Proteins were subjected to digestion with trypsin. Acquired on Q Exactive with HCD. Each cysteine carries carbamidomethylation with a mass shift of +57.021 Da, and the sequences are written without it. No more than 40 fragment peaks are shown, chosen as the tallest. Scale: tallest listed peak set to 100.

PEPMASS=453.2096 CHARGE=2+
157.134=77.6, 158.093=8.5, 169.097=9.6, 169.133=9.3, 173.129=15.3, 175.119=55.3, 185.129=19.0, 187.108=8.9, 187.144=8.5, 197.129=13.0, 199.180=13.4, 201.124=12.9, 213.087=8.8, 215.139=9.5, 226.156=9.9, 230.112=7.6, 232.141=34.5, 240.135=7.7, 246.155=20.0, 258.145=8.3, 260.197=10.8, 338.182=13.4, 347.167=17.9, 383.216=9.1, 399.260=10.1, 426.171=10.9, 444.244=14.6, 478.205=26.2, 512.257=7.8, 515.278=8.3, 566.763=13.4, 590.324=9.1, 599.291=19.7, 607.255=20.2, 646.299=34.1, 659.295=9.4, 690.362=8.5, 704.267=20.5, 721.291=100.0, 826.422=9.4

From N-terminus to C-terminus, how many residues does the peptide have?
8 amino acid residues.

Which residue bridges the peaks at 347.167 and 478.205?
The observed gap, 131.038, agrees with the residue mass of methionine (M), 131.040.

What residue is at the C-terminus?
R (arginine).

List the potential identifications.
AINEMDGR - firm, 99%

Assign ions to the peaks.
175.119: y1; 232.141: y2; 347.167: y3; 478.205: y4; 607.255: y5; 721.291: y6; 185.129: b2; 158.093: y1-NH3; 704.267: y6-NH3; 157.134: a2
Likely interfering peptide: KYIEAGVSEHAR (3+), giving 246.155: y2; 383.216: y3; 512.257: y4; 599.291: y5; 826.422: y8